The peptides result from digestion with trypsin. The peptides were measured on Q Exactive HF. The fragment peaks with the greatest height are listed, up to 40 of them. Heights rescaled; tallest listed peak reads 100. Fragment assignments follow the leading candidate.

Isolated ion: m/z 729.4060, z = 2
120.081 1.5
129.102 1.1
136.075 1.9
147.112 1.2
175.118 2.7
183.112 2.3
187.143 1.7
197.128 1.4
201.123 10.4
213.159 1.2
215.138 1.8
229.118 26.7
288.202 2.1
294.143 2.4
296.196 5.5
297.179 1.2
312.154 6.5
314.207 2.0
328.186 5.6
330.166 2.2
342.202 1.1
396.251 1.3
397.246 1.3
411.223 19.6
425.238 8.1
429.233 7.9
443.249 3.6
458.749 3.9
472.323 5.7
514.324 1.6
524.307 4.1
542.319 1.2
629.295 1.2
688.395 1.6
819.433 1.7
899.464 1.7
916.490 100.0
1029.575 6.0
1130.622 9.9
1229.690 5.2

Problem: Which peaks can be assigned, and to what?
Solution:
- y_1, 175.118
- internal TI-CO, 187.143
- internal TI-H2O, 197.128
- a_2, 201.123
- internal TI, 215.138
- b_2, 229.118
- y_2, 288.202
- internal VTI-H2O, 296.196
- internal EVT-H2O, 312.154
- internal VTI, 314.207
- b_3, 328.186
- internal EVT, 330.166
- b_4-H2O, 411.223
- b_4, 429.233
- internal EVTI, 443.249
- y_8^2+, 458.749
- y_4, 472.323
- a_5, 514.324
- b_5-H2O, 524.307
- b_5, 542.319
- internal PMTDLA, 629.295
- y_6, 688.395
- y_7, 819.433
- y_8-NH3, 899.464
- y_8, 916.490
- y_9, 1029.575
- y_10, 1130.622
- y_11, 1229.690

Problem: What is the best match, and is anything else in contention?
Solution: VEVTIPMTDLALR
ID confidence: 0.99